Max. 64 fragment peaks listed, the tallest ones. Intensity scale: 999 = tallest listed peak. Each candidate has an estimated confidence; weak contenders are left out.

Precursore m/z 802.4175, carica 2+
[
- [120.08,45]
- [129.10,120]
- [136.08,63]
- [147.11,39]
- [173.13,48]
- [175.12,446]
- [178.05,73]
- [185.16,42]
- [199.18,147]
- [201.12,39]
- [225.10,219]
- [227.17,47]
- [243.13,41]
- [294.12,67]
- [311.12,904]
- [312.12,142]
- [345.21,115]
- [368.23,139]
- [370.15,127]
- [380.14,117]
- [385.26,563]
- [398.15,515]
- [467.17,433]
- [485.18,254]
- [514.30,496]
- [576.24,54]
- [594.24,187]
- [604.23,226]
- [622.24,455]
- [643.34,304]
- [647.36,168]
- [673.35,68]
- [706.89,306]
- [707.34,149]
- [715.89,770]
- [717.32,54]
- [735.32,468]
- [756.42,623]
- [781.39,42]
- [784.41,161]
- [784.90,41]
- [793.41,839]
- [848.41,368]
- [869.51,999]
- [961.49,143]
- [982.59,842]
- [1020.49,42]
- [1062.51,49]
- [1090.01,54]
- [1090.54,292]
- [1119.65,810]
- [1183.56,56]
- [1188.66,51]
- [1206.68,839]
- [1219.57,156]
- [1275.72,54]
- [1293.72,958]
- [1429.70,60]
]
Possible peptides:
* [+42.0106]-MHSSHLLLEEPIR (prob. 99%)
Chemical formula: C70H114N20O21S; Calculated mass: 1602.8188 Da; Precursor error: +1.0 ppm; Backbone bonds with an ion: 11 of 12; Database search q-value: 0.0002; Measured neutral mass: 1602.820 Da
Fragment annotation: y(1) 175.12, y(3) 385.26, y(4) 514.30, y(5) 643.34, y(6) 756.42, y(7) 869.51, y(8) 982.59, y(9) 1119.65, y(10) 1206.68, y(11) 1293.72, y(11)++ 647.36, y(12)++ 715.89, b(2) 311.12, b(3) 398.15, b(4) 485.18, b(5) 622.24, b(6) 735.32, b(7) 848.41, b(8) 961.49, b(9) 1090.54, b(10) 1219.57, y(3)-NH3 368.23, y(10)-H2O 1188.66, b(3)-H2O 380.14, b(4)-H2O 467.17, b(5)-H2O 604.23, b(6)-H2O 717.32, a(3) 370.15, a(5) 594.24, prec-H2O++ 793.41, internal LL-CO 199.18, internal HS 225.10, internal LL 227.17, internal LE 243.13

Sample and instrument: Proteolysis was carried out with trypsin. These spectra were measured on Q Exactive HF.